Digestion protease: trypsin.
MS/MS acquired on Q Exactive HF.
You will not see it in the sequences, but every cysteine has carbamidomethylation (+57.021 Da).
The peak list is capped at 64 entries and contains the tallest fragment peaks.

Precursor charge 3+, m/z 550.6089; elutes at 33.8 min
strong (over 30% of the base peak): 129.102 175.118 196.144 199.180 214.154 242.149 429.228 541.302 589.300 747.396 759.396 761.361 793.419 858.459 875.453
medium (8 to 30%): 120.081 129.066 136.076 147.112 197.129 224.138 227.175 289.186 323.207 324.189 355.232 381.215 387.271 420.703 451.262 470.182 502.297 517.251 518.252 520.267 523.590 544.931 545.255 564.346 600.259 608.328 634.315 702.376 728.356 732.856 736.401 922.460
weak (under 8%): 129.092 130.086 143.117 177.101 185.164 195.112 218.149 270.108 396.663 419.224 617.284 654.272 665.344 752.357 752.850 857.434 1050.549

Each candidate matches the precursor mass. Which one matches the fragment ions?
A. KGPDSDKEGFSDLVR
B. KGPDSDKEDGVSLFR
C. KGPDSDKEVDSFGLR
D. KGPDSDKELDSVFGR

Best fit: A

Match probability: 0.99
Annotation: 175.118 = y1+, 387.271 = y3+, 502.297 = y4+, 736.401 = y6+, 793.419 = y7+, 922.460 = y8+, 1050.549 = y9+, 732.856 = y13++, 761.361 = y14++, 600.259 = b6+, 728.356 = b7+, 752.357 = y14-H2O++, 752.850 = y14-NH3++, 544.931 = precursor-NH3+++, 270.108 = int GPD, 120.081 = immonium F
Probably co-isolated: QIVGIANDAAK [z=2] - 147.112 = y1+, 218.149 = y2+, 242.149 = b2+, 289.186 = y3+, 518.252 = y5+, 702.376 = y7+, 759.396 = y8+